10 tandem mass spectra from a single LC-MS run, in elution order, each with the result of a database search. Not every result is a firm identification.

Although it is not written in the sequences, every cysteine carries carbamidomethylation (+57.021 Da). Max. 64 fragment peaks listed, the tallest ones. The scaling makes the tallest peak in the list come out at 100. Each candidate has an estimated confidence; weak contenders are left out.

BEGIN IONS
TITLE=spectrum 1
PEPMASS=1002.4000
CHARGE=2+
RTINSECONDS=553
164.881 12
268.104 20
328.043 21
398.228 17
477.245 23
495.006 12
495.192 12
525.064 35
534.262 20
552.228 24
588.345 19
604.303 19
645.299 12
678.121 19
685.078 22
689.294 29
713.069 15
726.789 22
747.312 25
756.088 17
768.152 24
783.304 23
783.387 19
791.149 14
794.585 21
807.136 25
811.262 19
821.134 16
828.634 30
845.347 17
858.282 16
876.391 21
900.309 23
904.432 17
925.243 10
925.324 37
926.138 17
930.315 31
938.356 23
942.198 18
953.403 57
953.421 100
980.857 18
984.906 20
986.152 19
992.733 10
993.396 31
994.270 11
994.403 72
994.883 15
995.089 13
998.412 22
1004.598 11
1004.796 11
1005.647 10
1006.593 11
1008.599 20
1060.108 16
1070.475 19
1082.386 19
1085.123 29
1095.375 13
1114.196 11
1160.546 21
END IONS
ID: KQS[Phospho]AGPNS[Phospho]PTGGGGGGGSGGTR
Estimated probability: 0.80
Runners-up: KQS[Phospho]AGPNSPT[Phospho]GGGGGGGSGGTR - 0.05
Species: Homo sapiens
Peak identities (best match):
| m/z | ion |
|---|---|
| 953.421 | precursor-98^2 |
| 930.315 | b8 |
| 993.396 | precursor-18^2 |
| 552.228 | b5 |
| 477.245 | y5 |
| 938.356 | y21^2 |
| 726.789 | y17^2 |
| 876.391 | y12 |
| 534.262 | y6 |
| 495.192 | b4 |

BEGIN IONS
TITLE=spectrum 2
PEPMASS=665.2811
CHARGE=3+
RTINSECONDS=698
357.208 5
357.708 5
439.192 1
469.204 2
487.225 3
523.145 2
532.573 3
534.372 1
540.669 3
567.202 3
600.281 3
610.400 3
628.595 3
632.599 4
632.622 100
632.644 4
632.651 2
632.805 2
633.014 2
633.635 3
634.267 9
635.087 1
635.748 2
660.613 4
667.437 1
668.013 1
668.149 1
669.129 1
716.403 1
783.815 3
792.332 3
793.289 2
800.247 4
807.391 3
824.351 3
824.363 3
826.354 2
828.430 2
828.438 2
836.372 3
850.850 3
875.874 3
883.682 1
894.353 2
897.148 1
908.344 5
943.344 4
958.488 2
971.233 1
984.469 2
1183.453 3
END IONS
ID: S[Phospho]RENPEEDEDQRNPAK
Estimated probability: 0.90
Molecular formula: C75H121N26O36P; Theoretical neutral mass: 1992.8174 Da; Species: Homo sapiens
Peak identities:
| m/z | ion |
|---|---|
| 632.622 | precursor-98^3 |
| 357.208 | y6^2 |
| 1183.453 | b10-98 |
| 824.351 | b7-98 |
| 567.202 | b4 |
| 828.430 | y7 |
| 793.289 | b6 |

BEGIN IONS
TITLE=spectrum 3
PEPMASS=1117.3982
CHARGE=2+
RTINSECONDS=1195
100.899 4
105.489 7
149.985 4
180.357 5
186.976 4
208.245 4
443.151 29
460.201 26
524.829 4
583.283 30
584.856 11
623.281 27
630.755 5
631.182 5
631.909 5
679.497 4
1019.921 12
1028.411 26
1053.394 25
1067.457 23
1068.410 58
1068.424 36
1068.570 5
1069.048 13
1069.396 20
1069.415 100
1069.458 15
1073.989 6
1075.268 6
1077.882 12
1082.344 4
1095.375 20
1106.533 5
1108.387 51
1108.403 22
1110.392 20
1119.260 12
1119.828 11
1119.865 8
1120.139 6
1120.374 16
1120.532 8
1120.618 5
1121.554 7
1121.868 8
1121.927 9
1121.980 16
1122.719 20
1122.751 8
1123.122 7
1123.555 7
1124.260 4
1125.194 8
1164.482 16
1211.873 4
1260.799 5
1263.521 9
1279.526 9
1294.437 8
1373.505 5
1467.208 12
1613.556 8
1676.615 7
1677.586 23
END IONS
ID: [Gln->pyro-Glu]-QVTRDY[Phospho]DEEEQGYDS[Phospho]EK
Estimated probability: 0.45
Runners-up: [Gln->pyro-Glu]-QVTRDYDEEEQGY[Phospho]DS[Phospho]EK - 0.15
Peak identities (best match):
| m/z | ion |
|---|---|
| 1068.410 | precursor-98^2 |
| 1108.387 | precursor-18^2 |
| 583.283 | b5 |
| 443.151 | y3 |
| 460.201 | y4-98 |
| 1676.615 | b13 |

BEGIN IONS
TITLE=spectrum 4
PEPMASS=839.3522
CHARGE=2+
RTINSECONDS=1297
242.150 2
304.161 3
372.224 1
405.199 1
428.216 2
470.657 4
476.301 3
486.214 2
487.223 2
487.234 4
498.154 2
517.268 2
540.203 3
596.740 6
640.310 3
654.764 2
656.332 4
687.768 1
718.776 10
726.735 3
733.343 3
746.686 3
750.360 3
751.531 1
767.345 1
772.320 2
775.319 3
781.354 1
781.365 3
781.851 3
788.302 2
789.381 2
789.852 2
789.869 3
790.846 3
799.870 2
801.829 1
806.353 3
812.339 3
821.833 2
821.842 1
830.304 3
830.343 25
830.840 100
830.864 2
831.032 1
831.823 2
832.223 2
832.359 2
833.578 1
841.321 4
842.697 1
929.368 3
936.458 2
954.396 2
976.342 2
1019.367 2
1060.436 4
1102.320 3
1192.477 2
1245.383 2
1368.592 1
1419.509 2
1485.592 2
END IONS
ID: QLEDLSY[Phospho]CREER
Estimated probability: 0.99
Molecular formula: C65H105N20O28PS; Theoretical neutral mass: 1676.6866 Da; Species: Homo sapiens
Peak identities:
| m/z | ion |
|---|---|
| 830.840 | precursor-17^2 |
| 830.343 | precursor-18^2 |
| 718.776 | y10^2 |
| 596.740 | y8^2 |
| 304.161 | y2 |
| 540.203 | y7^2 |
| 775.319 | y11^2 |
| 929.368 | b7 |
| 242.150 | b2 |
| 1192.477 | y8 |
| 486.214 | b4 |
| 1419.509 | y10-17 |
| 1485.592 | b11-18 |
| 687.768 | b10^2 |

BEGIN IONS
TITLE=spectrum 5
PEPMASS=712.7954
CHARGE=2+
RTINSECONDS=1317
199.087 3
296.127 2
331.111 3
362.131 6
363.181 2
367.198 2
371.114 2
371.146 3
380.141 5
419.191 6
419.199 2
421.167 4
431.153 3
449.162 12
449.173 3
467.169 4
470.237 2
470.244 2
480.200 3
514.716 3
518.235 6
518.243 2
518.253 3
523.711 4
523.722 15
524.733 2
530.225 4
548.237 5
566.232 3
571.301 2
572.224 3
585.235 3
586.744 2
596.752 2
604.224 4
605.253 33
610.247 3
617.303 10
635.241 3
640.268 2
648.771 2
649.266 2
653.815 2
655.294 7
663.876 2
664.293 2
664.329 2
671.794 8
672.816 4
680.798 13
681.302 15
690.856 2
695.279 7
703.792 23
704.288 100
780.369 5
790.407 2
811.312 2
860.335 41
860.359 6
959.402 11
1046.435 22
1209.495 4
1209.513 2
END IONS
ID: RPTDY[Phospho]FAEM[Oxidation]AK
Estimated probability: 0.65
Peak identities:
| m/z | ion |
|---|---|
| 704.288 | precursor-17^2 |
| 860.335 | b6 |
| 703.792 | precursor-18^2 |
| 681.302 | precursor-64^2 13C |
| 680.798 | precursor-64^2 |
| 548.237 | y5-17 |
| 604.224 | b9^2 |
| 470.237 | b4 |

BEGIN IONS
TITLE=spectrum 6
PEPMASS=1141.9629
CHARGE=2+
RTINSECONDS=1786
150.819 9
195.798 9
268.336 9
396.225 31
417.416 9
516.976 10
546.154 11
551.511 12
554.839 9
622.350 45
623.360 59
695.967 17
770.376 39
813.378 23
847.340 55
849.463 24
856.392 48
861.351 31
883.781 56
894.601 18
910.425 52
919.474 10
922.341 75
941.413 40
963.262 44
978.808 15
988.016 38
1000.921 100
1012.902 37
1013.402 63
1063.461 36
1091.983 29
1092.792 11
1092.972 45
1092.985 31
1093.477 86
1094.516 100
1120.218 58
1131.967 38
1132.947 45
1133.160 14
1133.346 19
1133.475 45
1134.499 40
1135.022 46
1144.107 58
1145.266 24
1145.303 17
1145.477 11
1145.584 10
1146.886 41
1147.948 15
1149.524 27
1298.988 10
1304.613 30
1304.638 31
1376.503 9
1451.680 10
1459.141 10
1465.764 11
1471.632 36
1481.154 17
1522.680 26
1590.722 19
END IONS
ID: S[Phospho]KSQDADS[Phospho]PGSSGAPENLTFK
Estimated probability: 0.50
Runners-up: S[Phospho]KS[Phospho]QDADSPGSSGAPENLTFK - 0.35
Species: Homo sapiens
Peak identities (best match):
| m/z | ion |
|---|---|
| 1093.477 | precursor-98^2 13C |
| 1092.972 | precursor-98^2 |
| 1132.947 | precursor-18^2 |
| 622.350 | y5 |
| 1471.632 | y14 |
| 1304.638 | y13 |
| 1133.346 | b10 |
| 919.474 | y8 |

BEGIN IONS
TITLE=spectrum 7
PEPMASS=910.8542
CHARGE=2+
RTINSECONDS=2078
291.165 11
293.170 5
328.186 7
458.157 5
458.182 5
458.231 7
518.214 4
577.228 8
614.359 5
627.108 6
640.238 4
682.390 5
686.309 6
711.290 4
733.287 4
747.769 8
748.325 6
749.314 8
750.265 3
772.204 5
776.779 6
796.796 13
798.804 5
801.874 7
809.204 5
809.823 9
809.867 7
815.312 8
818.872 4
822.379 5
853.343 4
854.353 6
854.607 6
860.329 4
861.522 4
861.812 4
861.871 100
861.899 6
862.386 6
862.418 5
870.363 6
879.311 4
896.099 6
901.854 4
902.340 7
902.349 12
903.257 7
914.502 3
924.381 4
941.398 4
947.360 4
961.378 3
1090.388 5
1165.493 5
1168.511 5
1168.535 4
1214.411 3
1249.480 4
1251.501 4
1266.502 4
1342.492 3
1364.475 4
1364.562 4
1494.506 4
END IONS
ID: DIVENY[Phospho]FMRDS[Phospho]GSK
Estimated probability: 0.80
Runners-up: DIVENY[Phospho]FMRDSGS[Phospho]K - 0.20
Species: Homo sapiens
Peak identities (best match):
| m/z | ion |
|---|---|
| 861.871 | precursor-98^2 |
| 796.796 | y12^2 |
| 291.165 | y3 |
| 328.186 | b3 |
| 902.340 | precursor-17^2 |
| 458.157 | y4 |
| 711.290 | y6-18 |
| 901.854 | precursor-18^2 |
| 1364.475 | y10 |
| 853.343 | y13^2 |
| 860.329 | y7 |
| 1266.502 | y10-98 |
| 961.378 | b7 |

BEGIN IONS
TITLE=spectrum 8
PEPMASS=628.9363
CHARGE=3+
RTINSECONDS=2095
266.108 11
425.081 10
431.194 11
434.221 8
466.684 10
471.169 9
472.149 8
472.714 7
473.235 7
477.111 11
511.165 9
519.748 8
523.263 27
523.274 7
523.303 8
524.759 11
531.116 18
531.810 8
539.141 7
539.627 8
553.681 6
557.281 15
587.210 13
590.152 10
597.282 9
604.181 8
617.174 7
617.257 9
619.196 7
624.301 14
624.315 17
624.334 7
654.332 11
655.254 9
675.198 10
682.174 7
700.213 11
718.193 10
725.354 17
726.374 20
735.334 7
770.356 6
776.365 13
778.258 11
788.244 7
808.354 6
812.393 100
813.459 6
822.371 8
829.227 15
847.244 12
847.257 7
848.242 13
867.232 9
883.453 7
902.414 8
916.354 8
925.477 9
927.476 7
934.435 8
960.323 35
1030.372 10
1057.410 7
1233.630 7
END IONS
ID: DY[Phospho]EETELISTTANYR
Estimated probability: 0.99
Molecular formula: C77H118N19O34P; Theoretical neutral mass: 1883.7826 Da; Species: Homo sapiens
Peak identities:
| m/z | ion |
|---|---|
| 812.393 | y7 |
| 960.323 | b7 |
| 523.263 | y4 |
| 725.354 | y6 |
| 624.315 | y5 |
| 829.227 | b6-18 |
| 848.242 | b6 13C |
| 847.244 | b6 |
| 718.193 | b5 |
| 925.477 | y8 |

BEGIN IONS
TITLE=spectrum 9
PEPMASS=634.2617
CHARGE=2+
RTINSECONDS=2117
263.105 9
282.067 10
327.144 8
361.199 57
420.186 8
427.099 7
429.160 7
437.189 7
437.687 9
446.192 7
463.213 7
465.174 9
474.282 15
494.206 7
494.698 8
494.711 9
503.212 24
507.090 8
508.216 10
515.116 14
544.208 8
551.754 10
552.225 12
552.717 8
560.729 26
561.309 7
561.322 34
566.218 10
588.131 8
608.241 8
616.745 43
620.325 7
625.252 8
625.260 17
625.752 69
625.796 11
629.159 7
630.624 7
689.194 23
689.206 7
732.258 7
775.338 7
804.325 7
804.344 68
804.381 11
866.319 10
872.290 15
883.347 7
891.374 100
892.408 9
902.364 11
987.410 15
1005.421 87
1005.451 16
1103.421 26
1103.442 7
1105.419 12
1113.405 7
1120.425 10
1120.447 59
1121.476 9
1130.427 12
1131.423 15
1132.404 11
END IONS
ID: FDNSY[Phospho]SLWR
Estimated probability: 0.99
Molecular formula: C55H75N14O19P; Theoretical neutral mass: 1266.5071 Da; Species: Homo sapiens
Peak identities:
| m/z | ion |
|---|---|
| 891.374 | y6 |
| 1005.421 | y7 |
| 625.752 | precursor-17^2 |
| 804.344 | y5 |
| 1120.447 | y8 |
| 361.199 | y2 |
| 1103.421 | y8-17 |
| 560.729 | y8^2 |
| 503.212 | y7^2 |
| 689.194 | b5-18 |
| 987.410 | y7-18 |
| 474.282 | y3 |
| 263.105 | b2 |
| 494.711 | y7-18^2 13C |
| 494.698 | y7-17^2 |
| 625.252 | precursor-18^2 |
| 446.192 | y6^2 |
| 561.309 | y4 |
| 494.206 | y7-18^2 |
| 437.189 | y6-18^2 |

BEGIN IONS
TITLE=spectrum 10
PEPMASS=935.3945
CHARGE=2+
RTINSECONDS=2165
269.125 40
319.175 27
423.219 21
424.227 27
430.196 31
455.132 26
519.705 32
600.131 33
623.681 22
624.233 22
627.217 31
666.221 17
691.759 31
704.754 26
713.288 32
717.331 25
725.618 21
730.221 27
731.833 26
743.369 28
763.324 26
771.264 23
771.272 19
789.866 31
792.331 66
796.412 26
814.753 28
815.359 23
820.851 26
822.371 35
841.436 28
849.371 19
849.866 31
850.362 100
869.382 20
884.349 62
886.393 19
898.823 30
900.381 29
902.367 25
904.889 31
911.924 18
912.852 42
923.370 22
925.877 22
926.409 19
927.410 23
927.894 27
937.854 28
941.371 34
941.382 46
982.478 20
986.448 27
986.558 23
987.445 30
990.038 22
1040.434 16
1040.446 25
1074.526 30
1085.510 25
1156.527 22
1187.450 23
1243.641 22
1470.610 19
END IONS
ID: ATGGPY[Phospho]GSLGVDYEFEK
Estimated probability: 0.90
Molecular formula: C81H117N18O31P; Theoretical neutral mass: 1868.7870 Da; Species: Homo sapiens
Peak identities:
| m/z | ion |
|---|---|
| 792.331 | y13^2 |
| 884.349 | b9 |
| 941.382 | b10 |
| 269.125 | b4-18 |
| 849.866 | y15^2 13C |
| 627.217 | b6 |
| 987.445 | y8 13C |
| 986.448 | y8 |
| 455.132 | GGPY[Phospho] internal |
| 820.851 | y14^2 |
| 1040.446 | b11 |
| 923.370 | b10-18 |
| 423.219 | y3 |
| 771.272 | b8 |
| 849.371 | y15^2 |
| 926.409 | precursor-18^2 |
| 666.221 | b7-18 |

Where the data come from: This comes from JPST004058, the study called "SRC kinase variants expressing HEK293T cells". The sample comes from Homo sapiens. Recorded for this sample: strain: HEK293T; material: cell lysate; extract: TiO2 phosphopeptide enrichment. The digesting enzyme was trypsin.